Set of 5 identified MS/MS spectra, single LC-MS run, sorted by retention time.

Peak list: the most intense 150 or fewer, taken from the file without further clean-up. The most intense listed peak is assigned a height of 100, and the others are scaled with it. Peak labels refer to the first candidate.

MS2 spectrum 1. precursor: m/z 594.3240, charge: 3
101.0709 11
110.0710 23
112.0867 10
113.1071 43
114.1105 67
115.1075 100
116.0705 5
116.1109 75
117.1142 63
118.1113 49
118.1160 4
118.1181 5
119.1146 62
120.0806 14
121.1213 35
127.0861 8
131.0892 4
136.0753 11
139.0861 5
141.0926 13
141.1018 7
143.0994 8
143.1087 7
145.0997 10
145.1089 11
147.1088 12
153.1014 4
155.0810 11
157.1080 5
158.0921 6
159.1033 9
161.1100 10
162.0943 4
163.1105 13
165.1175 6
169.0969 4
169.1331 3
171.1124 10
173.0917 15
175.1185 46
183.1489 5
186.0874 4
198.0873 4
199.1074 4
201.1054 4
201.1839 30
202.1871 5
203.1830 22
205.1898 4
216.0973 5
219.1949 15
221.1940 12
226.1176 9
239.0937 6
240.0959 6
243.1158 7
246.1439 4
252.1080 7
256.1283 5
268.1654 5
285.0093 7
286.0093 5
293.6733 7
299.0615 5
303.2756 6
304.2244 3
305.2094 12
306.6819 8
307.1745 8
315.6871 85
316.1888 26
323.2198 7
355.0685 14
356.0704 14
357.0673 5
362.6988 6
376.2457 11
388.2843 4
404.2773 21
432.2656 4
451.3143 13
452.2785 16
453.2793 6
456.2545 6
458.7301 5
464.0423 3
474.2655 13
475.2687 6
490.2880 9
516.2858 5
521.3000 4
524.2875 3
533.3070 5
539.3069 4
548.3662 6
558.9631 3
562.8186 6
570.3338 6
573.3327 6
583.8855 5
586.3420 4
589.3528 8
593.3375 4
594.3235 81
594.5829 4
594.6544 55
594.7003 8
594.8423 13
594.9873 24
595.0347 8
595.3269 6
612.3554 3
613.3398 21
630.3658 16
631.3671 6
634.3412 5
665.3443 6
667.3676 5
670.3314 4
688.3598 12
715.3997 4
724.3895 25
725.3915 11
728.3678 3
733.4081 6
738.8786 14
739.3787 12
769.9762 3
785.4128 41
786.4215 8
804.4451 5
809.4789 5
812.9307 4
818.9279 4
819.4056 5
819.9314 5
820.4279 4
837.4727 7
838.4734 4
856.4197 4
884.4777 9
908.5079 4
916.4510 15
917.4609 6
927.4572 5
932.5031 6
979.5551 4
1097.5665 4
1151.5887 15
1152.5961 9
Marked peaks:
ion	m/z
y1	175.12
y3	432.27
y4	533.31
y5	630.37
y5²⁺	315.69
y12²⁺	665.34
b1	452.28
b2	539.31
b3	667.37
b4	724.39
b5	837.47
b6	908.51
b8	1151.59
y1-H2O	157.11
y1-NH3	158.09
y4-NH3	516.29
y5-H2O	612.36
y5-NH3	613.34
y5-H2O²⁺	306.68
y5-NH3²⁺	307.17
y6-NH3	728.37
y7-NH3	856.42
y8-NH3	927.46
y10-NH3	1097.57
b2-H2O	521.30
a5	809.48
prec³⁺	594.32
int PTTR	456.25
imm. Q	101.07
imm. R-NH3	112.09
cleaved tag	305.21
tag reporter	113.11
tag reporter	114.11
tag reporter	115.11
tag reporter	116.11
tag reporter	117.11
tag reporter	118.11
tag reporter	118.12
tag reporter	118.12
tag reporter	119.11
tag reporter	121.12
y5²⁺ isotope	316.19
b1 isotope	453.28
prec³⁺ isotope	594.65
prec³⁺ 2nd isotope	594.99
prec³⁺ 3rd isotope	595.33
y5 isotope	631.37
b4 isotope	725.39
b5 isotope	838.47
b8 isotope	1152.60
Proposed sequence: (itraq8)-FSQGLAQDPTTRR 0.99

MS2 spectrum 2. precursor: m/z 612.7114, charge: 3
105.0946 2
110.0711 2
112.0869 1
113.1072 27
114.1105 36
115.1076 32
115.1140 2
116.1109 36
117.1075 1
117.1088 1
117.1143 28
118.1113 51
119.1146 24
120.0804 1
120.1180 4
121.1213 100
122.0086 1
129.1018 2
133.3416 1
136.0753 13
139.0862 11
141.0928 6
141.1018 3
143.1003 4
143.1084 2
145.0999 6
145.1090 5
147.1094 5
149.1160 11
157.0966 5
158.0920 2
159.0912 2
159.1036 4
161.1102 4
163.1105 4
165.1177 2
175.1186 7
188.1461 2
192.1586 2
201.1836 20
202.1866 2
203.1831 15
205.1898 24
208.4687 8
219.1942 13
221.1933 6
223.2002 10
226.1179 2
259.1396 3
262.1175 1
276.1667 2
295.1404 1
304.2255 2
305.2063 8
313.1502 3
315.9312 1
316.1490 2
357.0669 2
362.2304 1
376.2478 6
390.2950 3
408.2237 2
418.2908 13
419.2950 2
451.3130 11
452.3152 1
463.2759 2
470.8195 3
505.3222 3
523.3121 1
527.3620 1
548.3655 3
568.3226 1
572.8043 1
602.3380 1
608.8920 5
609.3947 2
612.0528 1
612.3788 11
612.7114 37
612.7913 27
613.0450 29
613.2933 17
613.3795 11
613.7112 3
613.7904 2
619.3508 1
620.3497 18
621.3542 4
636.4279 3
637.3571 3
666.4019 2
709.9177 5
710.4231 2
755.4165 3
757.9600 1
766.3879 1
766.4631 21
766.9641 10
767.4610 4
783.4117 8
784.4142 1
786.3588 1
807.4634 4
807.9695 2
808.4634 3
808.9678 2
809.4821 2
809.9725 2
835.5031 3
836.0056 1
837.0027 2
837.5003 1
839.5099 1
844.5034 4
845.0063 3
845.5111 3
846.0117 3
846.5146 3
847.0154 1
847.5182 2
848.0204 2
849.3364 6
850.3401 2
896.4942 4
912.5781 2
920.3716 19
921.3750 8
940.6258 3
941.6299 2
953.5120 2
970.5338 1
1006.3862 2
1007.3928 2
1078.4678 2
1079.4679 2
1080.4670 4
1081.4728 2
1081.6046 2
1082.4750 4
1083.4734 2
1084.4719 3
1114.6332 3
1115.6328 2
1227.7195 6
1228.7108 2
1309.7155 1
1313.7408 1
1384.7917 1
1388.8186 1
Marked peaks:
ion	m/z
y1	451.31
y3	940.63
y3²⁺	470.82
y4²⁺	527.36
y5²⁺	608.89
y6²⁺	666.40
y7²⁺	709.92
b1	418.29
b2	505.32
b3	620.35
b4	783.41
b5	896.49
b6	953.51
b3-H2O	602.34
a1	390.30
a4	755.42
prec³⁺	612.71
int YIGK(itraq8)	766.46
imm. Y	136.08
tag reporter	113.11
tag reporter	114.11
tag reporter	115.11
tag reporter	115.11
tag reporter	116.11
tag reporter	117.11
tag reporter	117.11
tag reporter	117.11
tag reporter	118.11
tag reporter	119.11
tag reporter	120.12
tag reporter	121.12
b1 isotope	419.30
y1 isotope	452.32
y5²⁺ isotope	609.39
prec³⁺ isotope	613.05
prec³⁺ 2nd isotope	613.38
prec³⁺ 3rd isotope	613.71
b3 isotope	621.35
y7²⁺ isotope	710.42
int YIGK(itraq8) isotope	767.46
b4 isotope	784.41
y3 isotope	941.63
Proposed sequence: (itraq8)-LSDYIGK(itraq8)K(itraq8) 0.90

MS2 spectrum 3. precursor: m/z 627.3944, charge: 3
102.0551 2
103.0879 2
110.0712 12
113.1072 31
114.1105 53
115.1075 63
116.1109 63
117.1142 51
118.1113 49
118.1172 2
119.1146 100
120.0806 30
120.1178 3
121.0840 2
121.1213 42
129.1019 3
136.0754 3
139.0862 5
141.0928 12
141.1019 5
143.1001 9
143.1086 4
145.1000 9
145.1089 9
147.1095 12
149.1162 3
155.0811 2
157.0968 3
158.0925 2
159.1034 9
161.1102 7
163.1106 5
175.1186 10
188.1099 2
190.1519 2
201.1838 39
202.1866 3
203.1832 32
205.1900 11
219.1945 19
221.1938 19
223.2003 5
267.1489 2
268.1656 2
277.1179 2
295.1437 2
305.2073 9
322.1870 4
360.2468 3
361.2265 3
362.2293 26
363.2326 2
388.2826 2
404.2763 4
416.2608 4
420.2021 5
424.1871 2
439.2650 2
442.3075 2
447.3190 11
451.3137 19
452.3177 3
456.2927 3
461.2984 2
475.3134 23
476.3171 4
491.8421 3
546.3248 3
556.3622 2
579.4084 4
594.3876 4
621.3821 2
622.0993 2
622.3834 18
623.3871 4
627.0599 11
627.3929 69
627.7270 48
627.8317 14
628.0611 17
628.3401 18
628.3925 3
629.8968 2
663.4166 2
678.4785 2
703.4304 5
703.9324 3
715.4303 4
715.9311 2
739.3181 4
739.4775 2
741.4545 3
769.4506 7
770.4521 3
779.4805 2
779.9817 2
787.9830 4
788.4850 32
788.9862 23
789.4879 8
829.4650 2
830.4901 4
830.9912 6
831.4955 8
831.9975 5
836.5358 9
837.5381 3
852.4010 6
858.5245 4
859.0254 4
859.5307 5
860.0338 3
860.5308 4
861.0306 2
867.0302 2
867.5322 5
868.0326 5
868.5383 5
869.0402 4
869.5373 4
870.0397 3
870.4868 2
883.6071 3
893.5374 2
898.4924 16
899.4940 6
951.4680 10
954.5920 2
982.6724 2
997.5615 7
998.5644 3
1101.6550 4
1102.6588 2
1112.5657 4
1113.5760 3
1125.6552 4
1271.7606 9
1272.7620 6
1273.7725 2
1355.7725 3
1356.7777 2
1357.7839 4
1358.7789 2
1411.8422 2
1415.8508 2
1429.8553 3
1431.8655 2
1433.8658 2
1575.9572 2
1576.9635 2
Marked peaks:
ion	m/z
y1	451.31
y2	883.61
y2²⁺	442.31
y3	982.67
y3²⁺	491.84
y4²⁺	556.36
y5²⁺	629.90
y6²⁺	703.43
b1	362.23
b2	475.31
b3	622.38
b4	769.45
b5	898.49
b6	997.56
b7	1429.86
b7²⁺	715.43
b7-H2O	1411.84
a2	447.32
a3	594.39
a4	741.45
prec-H2O³⁺	621.38
prec³⁺	627.39
imm. E	102.06
cleaved tag	305.21
tag reporter	113.11
tag reporter	114.11
tag reporter	115.11
tag reporter	116.11
tag reporter	117.11
tag reporter	118.11
tag reporter	118.12
tag reporter	119.11
tag reporter	120.12
tag reporter	121.12
b1 isotope	363.23
y1 isotope	452.32
b2 isotope	476.32
b3 isotope	623.39
prec³⁺ isotope	627.73
prec³⁺ 2nd isotope	628.06
prec³⁺ 3rd isotope	628.39
y6²⁺ isotope	703.93
b7²⁺ isotope	715.93
b4 isotope	770.45
b5 isotope	899.49
b6 isotope	998.56
Proposed sequence: (itraq8)-GIFFEVK(itraq8)K(itraq8) 0.99

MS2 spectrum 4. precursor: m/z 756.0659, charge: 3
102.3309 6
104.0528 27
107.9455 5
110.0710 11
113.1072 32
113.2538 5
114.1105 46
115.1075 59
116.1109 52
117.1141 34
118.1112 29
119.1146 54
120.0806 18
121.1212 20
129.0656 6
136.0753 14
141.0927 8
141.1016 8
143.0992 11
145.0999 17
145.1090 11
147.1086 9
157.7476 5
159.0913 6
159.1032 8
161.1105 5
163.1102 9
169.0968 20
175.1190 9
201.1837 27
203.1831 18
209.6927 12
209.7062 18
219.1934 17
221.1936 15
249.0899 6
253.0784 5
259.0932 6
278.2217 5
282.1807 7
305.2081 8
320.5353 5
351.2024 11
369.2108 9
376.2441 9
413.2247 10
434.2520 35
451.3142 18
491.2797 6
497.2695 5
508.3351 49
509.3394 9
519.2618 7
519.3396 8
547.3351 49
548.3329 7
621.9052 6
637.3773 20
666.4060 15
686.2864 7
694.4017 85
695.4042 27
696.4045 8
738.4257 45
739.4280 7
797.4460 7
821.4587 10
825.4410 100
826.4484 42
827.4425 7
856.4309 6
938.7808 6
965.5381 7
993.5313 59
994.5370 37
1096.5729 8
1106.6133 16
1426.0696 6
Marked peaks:
ion	m/z
y1	451.31
y2	508.34
y3	637.38
y4	738.43
b1	434.25
b2	547.34
b3	694.40
b4	825.44
b6	993.53
b7	1106.61
y5-CH4SO	821.46
y8-CH4SO	1096.57
a2	519.34
a3	666.41
a4	797.45
a6	965.54
int PA-CO	141.10
int PA	169.10
int TM(ox)	249.09
int PAL	282.18
int PALS	369.21
imm. M	104.05
cleaved tag	305.21
tag reporter	113.11
tag reporter	114.11
tag reporter	115.11
tag reporter	116.11
tag reporter	117.11
tag reporter	118.11
tag reporter	119.11
tag reporter	121.12
y2 isotope	509.34
b3 isotope	695.40
b3 2nd isotope	696.40
y4 isotope	739.43
b4 isotope	826.45
b6 isotope	994.54
Proposed sequence: (itraq8)-EIFMPALSSTM(ox)TEGK(itraq8) 0.99

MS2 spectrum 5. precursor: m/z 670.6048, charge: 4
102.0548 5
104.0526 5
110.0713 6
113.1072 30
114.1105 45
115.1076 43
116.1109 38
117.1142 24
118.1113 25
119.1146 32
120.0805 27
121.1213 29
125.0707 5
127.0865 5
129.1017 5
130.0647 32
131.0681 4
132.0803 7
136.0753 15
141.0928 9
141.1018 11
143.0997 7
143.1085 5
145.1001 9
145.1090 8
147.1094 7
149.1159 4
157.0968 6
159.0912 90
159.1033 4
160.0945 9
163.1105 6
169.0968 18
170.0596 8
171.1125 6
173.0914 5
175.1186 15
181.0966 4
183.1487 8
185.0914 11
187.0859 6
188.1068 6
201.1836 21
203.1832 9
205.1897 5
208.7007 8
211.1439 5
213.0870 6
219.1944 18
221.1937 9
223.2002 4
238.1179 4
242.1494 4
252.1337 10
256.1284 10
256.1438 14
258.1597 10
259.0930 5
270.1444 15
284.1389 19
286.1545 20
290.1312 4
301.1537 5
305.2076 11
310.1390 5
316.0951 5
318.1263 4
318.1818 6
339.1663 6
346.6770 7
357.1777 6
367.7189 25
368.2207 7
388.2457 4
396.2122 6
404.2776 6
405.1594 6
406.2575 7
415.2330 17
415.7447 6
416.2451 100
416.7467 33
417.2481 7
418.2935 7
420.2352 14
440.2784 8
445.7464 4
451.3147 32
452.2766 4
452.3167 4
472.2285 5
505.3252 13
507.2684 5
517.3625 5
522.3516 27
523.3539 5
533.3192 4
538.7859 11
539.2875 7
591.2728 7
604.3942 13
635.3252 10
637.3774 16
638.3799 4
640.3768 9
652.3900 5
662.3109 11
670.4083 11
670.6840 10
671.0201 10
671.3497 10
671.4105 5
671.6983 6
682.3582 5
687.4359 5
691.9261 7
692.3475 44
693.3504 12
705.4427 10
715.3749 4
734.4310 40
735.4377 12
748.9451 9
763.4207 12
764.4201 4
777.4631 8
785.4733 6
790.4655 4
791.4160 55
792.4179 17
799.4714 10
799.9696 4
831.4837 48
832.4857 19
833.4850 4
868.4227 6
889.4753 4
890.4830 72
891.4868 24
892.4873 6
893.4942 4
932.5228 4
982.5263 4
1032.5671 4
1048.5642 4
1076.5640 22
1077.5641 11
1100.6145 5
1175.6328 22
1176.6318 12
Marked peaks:
ion	m/z
y1	451.31
y2	522.35
y3	637.38
y4	734.43
y4²⁺	367.72
y5	831.48
y5²⁺	416.25
y6	932.52
y8	1100.61
b1	420.24
b2	507.27
b3	635.33
b4	692.35
b5	791.42
b6	890.48
b7	1076.56
b8	1175.63
y2-NH3	505.33
a5	763.42
a7	1048.56
int GV-CO	129.10
int PA-CO	141.10
int GV	157.10
int PA	169.10
int AT	173.09
int SP	185.09
int PD	213.09
int SPA-H2O	238.12
int PAT-H2O	252.13
int SPA	256.13
int VW-CO	258.16
int PAT	270.14
int VW	286.15
int WM-CO	290.13
int PPD	310.14
int WM	318.13
int SPAT	357.18
int WMS	405.16
int WVW	472.23
imm. M	104.05
imm. W	159.09
tag reporter	113.11
tag reporter	114.11
tag reporter	115.11
tag reporter	116.11
tag reporter	117.11
tag reporter	118.11
tag reporter	119.11
tag reporter	121.12
imm. W isotope	160.09
y4²⁺ isotope	368.22
y5²⁺ isotope	416.75
y5²⁺ 2nd isotope	417.25
y1 isotope	452.32
y2 isotope	523.35
y3 isotope	638.38
b4 isotope	693.35
y4 isotope	735.44
a5 isotope	764.42
b5 isotope	792.42
y5 isotope	832.49
y5 2nd isotope	833.49
b6 isotope	891.49
b6 2nd isotope	892.49
b6 3rd isotope	893.49
b7 isotope	1077.56
b8 isotope	1176.63
Proposed sequence: (itraq8)-DSQGVVWVWMSPATPPDAK(itraq8) 0.99

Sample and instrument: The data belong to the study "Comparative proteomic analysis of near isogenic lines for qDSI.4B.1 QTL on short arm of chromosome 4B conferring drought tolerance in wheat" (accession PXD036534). Species sampled: Triticum aestivum. Flag leaf protein extracted in SDS buffer, chloroform/methanol precipitated, trypsin digested, reduced/alkylated (TCEP/MMTS), iTRAQ 8-plex labelled and pooled; high-pH C18 fractionation into 12 fractions; nanoLC C18 on Q Exactive HF, data-dependent MS/MS. Experimental condition: strain: near-isogenic line pair qDSI.4B.1-8; material: flag leaf; time: 7 days after anthesis; fraction: 8. The proteins had been digested by trypsin. Instrument | Q Exactive HF.